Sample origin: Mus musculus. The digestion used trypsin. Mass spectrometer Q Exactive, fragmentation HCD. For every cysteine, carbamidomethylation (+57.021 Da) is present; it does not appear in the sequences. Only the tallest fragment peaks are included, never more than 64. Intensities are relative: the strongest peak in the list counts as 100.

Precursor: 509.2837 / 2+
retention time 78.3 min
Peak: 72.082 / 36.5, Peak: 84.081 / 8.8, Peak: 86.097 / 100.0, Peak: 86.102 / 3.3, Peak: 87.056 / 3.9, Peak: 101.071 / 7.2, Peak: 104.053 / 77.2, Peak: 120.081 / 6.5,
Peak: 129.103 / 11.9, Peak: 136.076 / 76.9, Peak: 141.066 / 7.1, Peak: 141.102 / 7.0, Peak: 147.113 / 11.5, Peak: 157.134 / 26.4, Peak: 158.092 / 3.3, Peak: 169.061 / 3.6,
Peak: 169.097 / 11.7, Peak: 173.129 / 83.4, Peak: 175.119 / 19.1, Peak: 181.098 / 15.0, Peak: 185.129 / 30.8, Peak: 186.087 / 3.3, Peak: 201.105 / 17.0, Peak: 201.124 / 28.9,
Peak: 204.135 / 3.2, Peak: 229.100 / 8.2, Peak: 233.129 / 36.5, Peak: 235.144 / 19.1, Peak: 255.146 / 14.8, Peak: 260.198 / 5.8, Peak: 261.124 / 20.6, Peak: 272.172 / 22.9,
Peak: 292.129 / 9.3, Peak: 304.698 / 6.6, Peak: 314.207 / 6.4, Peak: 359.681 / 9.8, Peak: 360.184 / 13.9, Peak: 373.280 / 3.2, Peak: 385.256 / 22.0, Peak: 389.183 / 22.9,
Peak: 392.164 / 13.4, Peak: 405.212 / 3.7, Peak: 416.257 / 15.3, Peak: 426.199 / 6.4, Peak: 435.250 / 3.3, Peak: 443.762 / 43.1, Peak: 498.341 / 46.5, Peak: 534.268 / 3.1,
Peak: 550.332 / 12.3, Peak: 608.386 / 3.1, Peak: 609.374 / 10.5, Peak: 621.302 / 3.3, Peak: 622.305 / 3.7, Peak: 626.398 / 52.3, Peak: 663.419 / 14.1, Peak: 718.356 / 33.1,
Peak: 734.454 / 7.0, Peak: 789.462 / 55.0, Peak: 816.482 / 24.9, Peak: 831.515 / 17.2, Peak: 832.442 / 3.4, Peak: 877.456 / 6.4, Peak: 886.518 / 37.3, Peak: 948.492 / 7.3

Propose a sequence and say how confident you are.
{"MPYQILPR": 0.99}

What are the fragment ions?
86.097 is imm. L/I, 104.053 is imm. M, 136.076 is imm. Y, 789.462 is y6, 626.398 is y5, 498.341 is y4, 443.762 is y7^2, 886.518 is y7, 233.129 is int. PY-28, 389.183 is int. PYQ, 272.172 is y2, 385.256 is y3, 261.124 is int. PY, 175.119 is y1, 201.105 is a2, 255.146 is y2-17, 392.164 is b3, 609.374 is y5-17, 292.129 is int. YQ, 229.100 is b2, 101.071 is imm. Q, 405.212 is int. YQI, 158.092 is y1-17, 435.250 is y7-17^2

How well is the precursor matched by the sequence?
Computed m/z 509.2811, giving +5.0 ppm error.

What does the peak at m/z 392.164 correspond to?
m/z 392.164, ion b3, the first 3 residues (MPY), charge 1+.